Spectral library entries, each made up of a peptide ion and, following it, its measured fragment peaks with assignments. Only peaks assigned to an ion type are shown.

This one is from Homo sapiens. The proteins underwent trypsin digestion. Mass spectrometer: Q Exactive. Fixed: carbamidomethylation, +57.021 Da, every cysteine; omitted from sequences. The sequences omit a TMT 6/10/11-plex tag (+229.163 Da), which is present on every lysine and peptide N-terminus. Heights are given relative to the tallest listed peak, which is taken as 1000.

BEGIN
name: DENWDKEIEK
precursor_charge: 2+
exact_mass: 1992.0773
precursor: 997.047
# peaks
230.170(814) "intact tag"
345.197(222) "b1"
376.276(550) "y1"
505.317(256) "y2"
552.855(1000) "y5++"
618.402(257) "y3"
889.387(693) "b5"
988.036(907) "precursor-H2O++"
END
Reliability: secure, 99%